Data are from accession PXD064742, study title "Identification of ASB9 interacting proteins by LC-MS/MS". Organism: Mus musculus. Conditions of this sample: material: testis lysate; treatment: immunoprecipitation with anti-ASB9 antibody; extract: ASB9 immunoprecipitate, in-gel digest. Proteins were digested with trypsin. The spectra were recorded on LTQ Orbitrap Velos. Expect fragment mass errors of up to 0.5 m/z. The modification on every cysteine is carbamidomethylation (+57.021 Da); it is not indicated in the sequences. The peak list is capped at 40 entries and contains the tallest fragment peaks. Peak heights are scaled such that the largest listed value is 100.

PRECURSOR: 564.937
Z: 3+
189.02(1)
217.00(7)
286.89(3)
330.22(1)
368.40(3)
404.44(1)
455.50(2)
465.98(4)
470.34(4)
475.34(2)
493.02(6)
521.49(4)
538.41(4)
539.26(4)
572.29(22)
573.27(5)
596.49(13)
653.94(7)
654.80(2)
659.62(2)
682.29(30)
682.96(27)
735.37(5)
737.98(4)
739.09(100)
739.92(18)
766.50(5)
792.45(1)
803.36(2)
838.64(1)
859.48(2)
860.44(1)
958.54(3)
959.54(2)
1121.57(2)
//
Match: SELGDGGDKVYPYHR - 99%
Modified residues: none
Monoisotopic mass: 1691.7903 Da
Matched intensity: 71%
From protein: YLP motif-containing protein 1 (Ylpm1, D3YWX2)
Species: Mus musculus
Measured neutral mass: 1691.789 Da
Fragment matches: y3 (475.34) | y4 (572.29) | y4 2+ (286.89) | y5 (735.37) | y5 2+ (368.40) | y10 2+ (596.49) | y11 2+ (653.94) | y12 2+ (682.29) | y13 2+ (739.09) | y13 3+ (493.02) | b2 (217.00) | b3 (330.22) | b9 (859.48) | b10 (958.54) | b11 (1121.57) | y4 13C (573.27) | b9 13C (860.44) | b10 13C (959.54)